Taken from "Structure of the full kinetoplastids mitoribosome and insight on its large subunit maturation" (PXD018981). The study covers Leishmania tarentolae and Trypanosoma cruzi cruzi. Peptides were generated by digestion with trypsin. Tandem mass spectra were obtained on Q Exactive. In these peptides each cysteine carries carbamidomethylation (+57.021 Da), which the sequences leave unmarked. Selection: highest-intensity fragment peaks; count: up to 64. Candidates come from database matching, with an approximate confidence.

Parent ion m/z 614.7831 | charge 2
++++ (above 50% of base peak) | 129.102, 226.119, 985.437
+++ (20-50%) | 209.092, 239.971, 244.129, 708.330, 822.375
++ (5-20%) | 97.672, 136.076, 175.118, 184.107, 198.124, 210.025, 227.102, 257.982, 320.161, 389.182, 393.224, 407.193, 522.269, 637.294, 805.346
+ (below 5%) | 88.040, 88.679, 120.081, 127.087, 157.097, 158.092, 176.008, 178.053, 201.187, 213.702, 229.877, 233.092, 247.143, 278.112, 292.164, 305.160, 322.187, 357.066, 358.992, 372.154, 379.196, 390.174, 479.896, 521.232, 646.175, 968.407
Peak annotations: 88.04 -> a1 | 120.08 -> immonium F | 136.08 -> immonium Y | 158.09 -> y1-NH3 | 175.12 -> y1 | 226.12 -> b2-H2O | 227.10 -> b2-NH3 | 244.13 -> b2 | 278.11 -> internal YN | 292.16 -> internal KY | 305.16 -> y2-NH3 | 322.19 -> y2 | 379.20 -> a3 | 389.18 -> b3-H2O | 393.22 -> y3 | 407.19 -> b3 | 521.23 -> b4 | 522.27 -> y4 | 637.29 -> y5 | 708.33 -> y6 | 805.35 -> y7-NH3 | 822.38 -> y7 | 968.41 -> y8-NH3 | 985.44 -> y8
Putative peptide: DKYNADEAFR - firm, 99%
PTMs: none | Molecular formula: C53H77N15O19 | Calculated monoisotopic mass: 1227.5520 Da | Mass error: -0.3 ppm | Measured neutral mass: 1227.552 Da | Order not shown by the fragments: D1-K2